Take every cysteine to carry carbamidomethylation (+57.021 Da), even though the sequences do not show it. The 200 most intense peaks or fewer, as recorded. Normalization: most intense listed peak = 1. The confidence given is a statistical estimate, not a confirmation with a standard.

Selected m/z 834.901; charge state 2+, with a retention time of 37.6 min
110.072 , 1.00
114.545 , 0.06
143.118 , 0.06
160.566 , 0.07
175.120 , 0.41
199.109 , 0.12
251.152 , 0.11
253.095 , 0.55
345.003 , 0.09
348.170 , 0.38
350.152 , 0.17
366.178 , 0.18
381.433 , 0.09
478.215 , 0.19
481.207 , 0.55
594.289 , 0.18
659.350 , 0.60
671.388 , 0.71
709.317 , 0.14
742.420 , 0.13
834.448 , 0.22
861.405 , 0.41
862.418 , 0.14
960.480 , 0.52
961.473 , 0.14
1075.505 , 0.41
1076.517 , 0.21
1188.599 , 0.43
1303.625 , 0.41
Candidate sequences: {"N(deam)LHDLDVSDNQLER": "firm, 99%"}
Mods: deamidation on N1; Elemental formula: C68H109N21O28; Calculated mass: 1667.7751 Da; From protein: Vasorin (VASN, Q6EMK4); Position in protein: 217-230; Species: Homo sapiens; Order taken from the database: N1-H3, S8-D9, N10-E13
Ion assignments: 110.07 [H immonium]; 659.35 [y5]; 481.21 [b4]; 253.10 [internal HD]; 960.48 [y8]; 1188.60 [y10]; 861.41 [y7]; 1075.51 [y9]; 175.12 [y1]; 1303.63 [y11]; 348.17 [b3-H2O]; 1076.52 [y9 M+1]; 594.29 [b5]; 366.18 [b3]; 709.32 [b6]; 251.15 [internal LH]

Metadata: Material from Homo sapiens was analysed. Peptides were generated by digestion with trypsin. MS2 fragmentation method: HCD.